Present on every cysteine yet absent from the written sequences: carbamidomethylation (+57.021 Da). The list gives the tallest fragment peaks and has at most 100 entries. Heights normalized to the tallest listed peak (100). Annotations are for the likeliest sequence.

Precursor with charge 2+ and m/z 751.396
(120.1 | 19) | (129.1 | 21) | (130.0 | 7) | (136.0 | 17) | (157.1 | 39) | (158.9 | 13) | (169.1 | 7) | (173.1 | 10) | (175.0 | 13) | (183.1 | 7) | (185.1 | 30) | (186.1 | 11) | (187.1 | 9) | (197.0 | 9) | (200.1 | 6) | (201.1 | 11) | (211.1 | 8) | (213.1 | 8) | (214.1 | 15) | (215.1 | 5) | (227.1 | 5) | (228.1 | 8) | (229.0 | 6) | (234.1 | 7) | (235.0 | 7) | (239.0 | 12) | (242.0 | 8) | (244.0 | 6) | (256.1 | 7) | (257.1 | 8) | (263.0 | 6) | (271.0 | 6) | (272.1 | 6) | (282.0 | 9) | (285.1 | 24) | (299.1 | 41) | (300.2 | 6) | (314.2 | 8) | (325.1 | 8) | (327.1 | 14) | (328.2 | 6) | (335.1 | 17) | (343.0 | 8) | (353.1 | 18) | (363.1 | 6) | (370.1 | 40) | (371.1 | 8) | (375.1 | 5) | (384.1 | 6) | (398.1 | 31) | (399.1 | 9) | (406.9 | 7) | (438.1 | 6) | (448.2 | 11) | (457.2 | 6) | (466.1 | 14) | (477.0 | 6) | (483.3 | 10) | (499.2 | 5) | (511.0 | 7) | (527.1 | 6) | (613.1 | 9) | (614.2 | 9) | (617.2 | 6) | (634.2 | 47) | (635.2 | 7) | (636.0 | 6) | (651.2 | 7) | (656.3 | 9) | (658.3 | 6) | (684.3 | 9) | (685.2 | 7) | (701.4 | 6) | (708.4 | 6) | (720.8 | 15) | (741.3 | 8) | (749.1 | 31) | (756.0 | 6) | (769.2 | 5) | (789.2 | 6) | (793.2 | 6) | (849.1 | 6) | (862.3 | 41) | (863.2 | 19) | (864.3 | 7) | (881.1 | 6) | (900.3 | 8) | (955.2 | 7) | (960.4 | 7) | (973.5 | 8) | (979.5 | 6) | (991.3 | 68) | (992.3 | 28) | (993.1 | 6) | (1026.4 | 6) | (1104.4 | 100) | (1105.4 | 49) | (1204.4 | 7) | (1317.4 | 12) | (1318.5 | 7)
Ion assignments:
175.0,y1
335.1,y2
448.2,y3
634.2,y4
749.1,y5
862.3,y6
991.3,y7
1104.4,y8
1317.4,y11
185.1,b2
242.0,b3
299.1,b4
398.1,b5
617.2,y4-NH3
282.0,b4-NH3
157.1,a2
214.1,a3
271.0,a4
370.1,a5
1026.4,a10
158.9,Imm-W
399.1,b5 M+1
635.2,y4 M+1
863.2,y6 M+1
992.3,y7 M+1
1105.4,y8 M+1
1318.5,y11 M+1
Possible sequences:
  ALGGVIELDWICR: very strong
Elemental formula: C67H108N18O19S
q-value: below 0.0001
From protein: YTH domain-containing protein 1 (Ythdc1, Q9VZQ1)
Organism: Drosophila melanogaster
Observed mass: 1500.777 Da
Stretches of unproven order: A1-L2

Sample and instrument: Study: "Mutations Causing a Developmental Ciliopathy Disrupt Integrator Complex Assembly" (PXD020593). The study covers Drosophila melanogaster and Homo sapiens. Experimental condition: strain: S2. Peptides were generated by digestion with trypsin. Acquired on Orbitrap Fusion. MS2 resolution: low (0.5 m/z tolerance).